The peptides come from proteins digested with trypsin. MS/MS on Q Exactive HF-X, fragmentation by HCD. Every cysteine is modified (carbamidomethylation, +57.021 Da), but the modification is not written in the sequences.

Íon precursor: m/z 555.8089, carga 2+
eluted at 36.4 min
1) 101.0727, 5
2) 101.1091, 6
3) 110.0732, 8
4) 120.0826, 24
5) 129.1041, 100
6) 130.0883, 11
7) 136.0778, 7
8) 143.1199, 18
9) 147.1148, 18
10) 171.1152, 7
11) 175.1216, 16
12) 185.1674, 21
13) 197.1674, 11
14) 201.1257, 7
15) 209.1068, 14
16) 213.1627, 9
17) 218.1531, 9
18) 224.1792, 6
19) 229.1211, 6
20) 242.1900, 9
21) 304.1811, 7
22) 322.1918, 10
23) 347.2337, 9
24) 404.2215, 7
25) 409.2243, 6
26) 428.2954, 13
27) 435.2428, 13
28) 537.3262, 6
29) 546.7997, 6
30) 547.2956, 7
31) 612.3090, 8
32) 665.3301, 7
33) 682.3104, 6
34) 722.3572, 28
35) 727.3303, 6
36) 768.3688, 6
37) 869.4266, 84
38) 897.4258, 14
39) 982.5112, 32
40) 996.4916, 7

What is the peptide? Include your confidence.
KLFGTEPYR
Confidence in the match: 99%

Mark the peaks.
101.1091: a1; 120.0826: Imm-F; 136.0778: Imm-Y; 175.1216: y1; 224.1792: b2-H2O; 242.1900: b2; 435.2428: y3; 546.7997: precursor-H2O²⁺; 547.2956: precursor-NH3²⁺; 665.3301: y5; 722.3572: y6; 869.4266: y7; 982.5112: y8

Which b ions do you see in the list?
b2.